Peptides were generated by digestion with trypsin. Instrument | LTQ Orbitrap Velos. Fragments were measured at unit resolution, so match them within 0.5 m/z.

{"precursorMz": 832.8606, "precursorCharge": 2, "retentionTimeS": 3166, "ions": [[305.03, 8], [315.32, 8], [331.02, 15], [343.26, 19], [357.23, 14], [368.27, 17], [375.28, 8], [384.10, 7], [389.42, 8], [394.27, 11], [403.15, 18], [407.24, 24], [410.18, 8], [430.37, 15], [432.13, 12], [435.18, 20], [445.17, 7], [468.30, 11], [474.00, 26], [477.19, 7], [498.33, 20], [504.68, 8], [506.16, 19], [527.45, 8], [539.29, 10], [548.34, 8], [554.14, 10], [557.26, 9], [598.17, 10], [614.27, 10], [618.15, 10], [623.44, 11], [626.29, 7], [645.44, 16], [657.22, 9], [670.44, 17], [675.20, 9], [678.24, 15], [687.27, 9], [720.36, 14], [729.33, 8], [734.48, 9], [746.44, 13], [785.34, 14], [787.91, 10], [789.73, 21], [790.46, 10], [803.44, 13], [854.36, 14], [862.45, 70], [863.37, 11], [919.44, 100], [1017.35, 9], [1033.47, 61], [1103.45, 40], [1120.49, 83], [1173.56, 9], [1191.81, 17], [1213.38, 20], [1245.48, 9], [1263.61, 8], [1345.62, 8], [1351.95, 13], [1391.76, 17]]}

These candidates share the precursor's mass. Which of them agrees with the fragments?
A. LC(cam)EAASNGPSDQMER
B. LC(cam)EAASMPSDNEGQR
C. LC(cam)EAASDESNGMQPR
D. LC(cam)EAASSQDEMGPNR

Option A, LC(cam)EAASNGPSDQMER.

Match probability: 0.99
Assignments: 435.18 (y3), 678.24 (y5), 862.45 (y7), 919.44 (y8), 1033.47 (y9), 1120.49 (y10), 1391.76 (y13), 403.15 (b3), 474.00 (b4), 746.44 (b7), 803.44 (b8), 1103.45 (y10-NH3), 1173.56 (y11-H2O), 1245.48 (y12-NH3), 527.45 (b5-H2O), 614.27 (b6-H2O), 729.33 (b7-NH3), 785.34 (b8-H2O), 375.28 (a3), 863.37 (y7 isotope)